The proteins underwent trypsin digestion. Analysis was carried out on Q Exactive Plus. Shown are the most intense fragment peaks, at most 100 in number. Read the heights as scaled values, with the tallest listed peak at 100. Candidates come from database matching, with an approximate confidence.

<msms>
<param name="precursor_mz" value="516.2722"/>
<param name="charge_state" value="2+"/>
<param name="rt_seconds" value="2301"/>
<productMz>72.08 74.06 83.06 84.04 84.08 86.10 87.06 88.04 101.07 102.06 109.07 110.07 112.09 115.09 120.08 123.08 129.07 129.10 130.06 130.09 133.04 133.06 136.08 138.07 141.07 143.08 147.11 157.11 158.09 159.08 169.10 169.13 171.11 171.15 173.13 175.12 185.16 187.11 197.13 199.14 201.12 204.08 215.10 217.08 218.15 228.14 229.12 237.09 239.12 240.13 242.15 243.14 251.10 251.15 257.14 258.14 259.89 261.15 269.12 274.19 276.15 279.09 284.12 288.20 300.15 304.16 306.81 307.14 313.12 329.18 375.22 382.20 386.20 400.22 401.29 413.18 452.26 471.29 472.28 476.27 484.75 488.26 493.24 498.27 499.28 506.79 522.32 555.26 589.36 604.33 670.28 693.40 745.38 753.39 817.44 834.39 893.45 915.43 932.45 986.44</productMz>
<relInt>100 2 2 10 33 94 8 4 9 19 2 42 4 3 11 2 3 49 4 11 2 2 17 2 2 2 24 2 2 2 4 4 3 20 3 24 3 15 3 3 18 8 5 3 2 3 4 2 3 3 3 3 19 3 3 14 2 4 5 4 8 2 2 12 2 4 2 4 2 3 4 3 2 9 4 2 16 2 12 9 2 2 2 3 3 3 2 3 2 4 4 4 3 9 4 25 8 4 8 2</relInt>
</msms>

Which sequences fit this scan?
VDNNLTVEK (0.99)

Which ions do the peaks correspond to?
- imm. V, 72.08
- imm. T, 74.06
- imm. E-H2O, 84.04
- imm. K-NH3, 84.08
- imm. L/I, 86.10
- imm. N, 87.06
- imm. D, 88.04
- imm. E, 102.06
- y1-H2O, 129.10
- y1-NH3, 130.09
- y1, 147.11
- a2, 187.11
- b2, 215.10
- y2-H2O, 258.14
- y2, 276.15
- int. NLT, 329.18
- y3, 375.22
- y7-H2O++, 400.22
- y4, 476.27
- y5, 589.36
- y7, 817.44
- y8-NH3, 915.43
- y8, 932.45

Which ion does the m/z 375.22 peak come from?
The annotation at m/z 375.22 is y3, which stands for the last 3 residues (VEK), charge 1+.

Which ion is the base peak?
The ion imm. V gives the peak at m/z 72.08; it corresponds to the immonium ion of valine.